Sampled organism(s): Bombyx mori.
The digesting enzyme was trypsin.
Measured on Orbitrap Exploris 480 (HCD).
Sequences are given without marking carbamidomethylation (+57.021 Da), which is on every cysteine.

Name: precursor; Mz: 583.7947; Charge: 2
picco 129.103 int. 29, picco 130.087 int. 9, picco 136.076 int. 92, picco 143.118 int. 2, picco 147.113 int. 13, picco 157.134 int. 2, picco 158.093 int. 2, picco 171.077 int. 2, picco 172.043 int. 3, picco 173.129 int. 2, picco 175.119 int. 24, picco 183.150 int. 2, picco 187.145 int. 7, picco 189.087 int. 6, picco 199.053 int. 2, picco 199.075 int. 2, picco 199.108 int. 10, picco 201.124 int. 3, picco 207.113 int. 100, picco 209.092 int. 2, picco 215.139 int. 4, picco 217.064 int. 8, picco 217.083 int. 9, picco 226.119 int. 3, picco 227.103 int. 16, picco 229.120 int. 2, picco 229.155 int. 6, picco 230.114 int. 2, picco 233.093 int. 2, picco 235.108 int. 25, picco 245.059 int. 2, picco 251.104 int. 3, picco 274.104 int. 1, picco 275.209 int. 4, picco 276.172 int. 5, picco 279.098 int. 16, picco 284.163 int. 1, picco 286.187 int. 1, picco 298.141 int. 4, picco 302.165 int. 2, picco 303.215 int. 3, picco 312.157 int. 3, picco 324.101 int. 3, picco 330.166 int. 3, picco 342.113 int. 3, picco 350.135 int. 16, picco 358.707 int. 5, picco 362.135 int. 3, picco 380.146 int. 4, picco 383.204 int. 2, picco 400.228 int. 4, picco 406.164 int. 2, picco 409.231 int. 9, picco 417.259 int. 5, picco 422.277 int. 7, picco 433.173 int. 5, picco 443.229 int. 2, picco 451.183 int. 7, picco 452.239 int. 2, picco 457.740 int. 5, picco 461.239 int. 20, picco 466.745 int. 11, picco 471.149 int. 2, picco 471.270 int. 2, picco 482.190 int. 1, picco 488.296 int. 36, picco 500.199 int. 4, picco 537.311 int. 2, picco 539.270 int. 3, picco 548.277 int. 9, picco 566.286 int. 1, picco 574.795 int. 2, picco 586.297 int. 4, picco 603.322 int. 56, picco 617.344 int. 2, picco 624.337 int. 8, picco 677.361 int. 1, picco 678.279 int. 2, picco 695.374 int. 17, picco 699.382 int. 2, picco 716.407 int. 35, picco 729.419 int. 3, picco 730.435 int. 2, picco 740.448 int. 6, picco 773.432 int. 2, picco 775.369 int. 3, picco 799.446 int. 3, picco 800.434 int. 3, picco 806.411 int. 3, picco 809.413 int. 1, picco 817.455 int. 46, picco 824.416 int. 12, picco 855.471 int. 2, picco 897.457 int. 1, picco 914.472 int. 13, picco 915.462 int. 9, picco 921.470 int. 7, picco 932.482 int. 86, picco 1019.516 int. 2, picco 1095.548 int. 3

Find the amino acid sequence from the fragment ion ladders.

With a charge of 2+, the precursor at m/z 583.7947 amounts to 1165.575 Da as a neutral molecule.

The y series goes from the C-terminus, and its starting value is water plus a proton (19.018):
y1 175.119: +156.101 = R
y2 303.215: +128.096 = K
y3 417.259: +114.044 = N
y4 488.296: +71.037 = A
y5 603.322: +115.026 = D
y6 716.407: +113.085 = L/I
y7 817.455: +101.048 = T
y8 932.482: +115.027 = D
y9 1095.548: +163.066 = Y
Remaining mass between the last y ion and MH+: 71.03 = A

The b ladder begins at 1.007 (a proton) and is read from the N-terminus:
b2 235.108: +234.101 = a gap that may be A + Y, or F + S, or H + P (this step gives no order)
b3 350.135: +115.027 = D
b4 451.183: +101.048 = T

The assignment is AYDTLDANKR, and calculation gives its mass as 1165.573 Da. Caveat: nothing in these steps tells L from I.

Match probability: 99%
Labelled peaks: {"207.113": "a(2)", "136.076": "Y immonium", "932.482": "y(8)", "603.322": "y(5)", "817.455": "y(7)", "488.296": "y(4)", "716.407": "y(6)", "235.108": "b(2)", "175.119": "y(1)", "279.098": "int(YD)", "350.135": "b(3)", "914.472": "y(8)-H2O", "466.745": "y(8)^2", "915.462": "y(8)-NH3", "409.231": "y(7)^2", "217.083": "int(DT)", "548.277": "y(9)^2", "187.145": "int(TL-CO)", "451.183": "b(4)", "189.087": "int(DT-CO)", "433.173": "b(4)-H2O", "457.740": "y(8)-H2O^2", "358.707": "y(6)^2", "417.259": "y(3)", "380.146": "int(YDT)", "400.228": "y(3)-NH3", "586.297": "y(5)-NH3", "215.139": "int(TL)", "312.157": "int(DTL-H2O)", "303.215": "y(2)", "539.270": "y(9)-H2O^2", "362.135": "int(YDT-H2O)", "201.124": "int(LD-CO)", "799.446": "y(7)-H2O", "330.166": "int(DTL)", "800.434": "y(7)-NH3", "251.104": "int(YD-CO)", "1095.548": "y(9)", "471.270": "y(4)-NH3", "574.795": "prec-H2O^2", "699.382": "y(6)-NH3", "158.093": "y(1)-NH3", "302.165": "y(5)^2", "229.120": "int(LD)", "286.187": "y(2)-NH3"}